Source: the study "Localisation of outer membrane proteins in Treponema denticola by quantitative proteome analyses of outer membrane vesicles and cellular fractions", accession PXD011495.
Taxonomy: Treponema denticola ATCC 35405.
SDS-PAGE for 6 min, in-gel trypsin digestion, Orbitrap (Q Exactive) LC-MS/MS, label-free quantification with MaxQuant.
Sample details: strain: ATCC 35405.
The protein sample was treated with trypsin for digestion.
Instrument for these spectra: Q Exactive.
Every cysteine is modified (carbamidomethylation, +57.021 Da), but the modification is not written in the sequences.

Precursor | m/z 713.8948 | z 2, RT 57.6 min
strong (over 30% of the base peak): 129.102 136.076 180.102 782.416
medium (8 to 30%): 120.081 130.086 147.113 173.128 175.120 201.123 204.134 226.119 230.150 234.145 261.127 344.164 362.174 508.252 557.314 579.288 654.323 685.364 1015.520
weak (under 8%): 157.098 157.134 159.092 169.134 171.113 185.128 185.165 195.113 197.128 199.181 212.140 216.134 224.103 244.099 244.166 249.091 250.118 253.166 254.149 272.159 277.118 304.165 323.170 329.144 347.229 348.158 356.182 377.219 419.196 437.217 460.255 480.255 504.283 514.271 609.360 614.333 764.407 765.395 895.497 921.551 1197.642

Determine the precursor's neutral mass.
The neutral mass is 1425.775 Da, from (m/z − 1.00728) × 2.

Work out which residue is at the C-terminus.
The residue is lysine (K).

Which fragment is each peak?
129.102 -> y1-H2O; 130.086 -> y1-NH3; 147.113 -> y1; 197.128 -> b2-CH4SO; 204.134 -> y2; 254.149 -> internal-TVA-H2O; 261.127 -> b2; 272.159 -> internal-TVA; 323.170 -> internal-PPQ; 344.164 -> b3-H2O; 348.158 -> internal-M(+15.99)TV; 362.174 -> b3; 419.196 -> internal-M(+15.99)TVA; 437.217 -> internal-PPQN; 460.255 -> y5; 508.252 -> internal-PPQNA; 514.271 -> b5-H2O; 579.288 -> internal-PPQNAA; 685.364 -> y7; 765.395 -> y8-NH3; 782.416 -> y8; 895.497 -> y9

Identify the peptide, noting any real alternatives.
* LM(+15.99)TVAIPPQNAAGK (0.90)

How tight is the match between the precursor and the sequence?
A theoretical m/z of 713.8898 puts the error at +7.0 ppm.

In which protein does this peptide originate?
Flagellar filament outer layer protein FlaA, putative (TDE_1409, Q73MU8), residues 171 to 184.

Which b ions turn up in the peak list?
b2 and b3.

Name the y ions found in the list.
y1, y2, y5, y7, y8 and y9.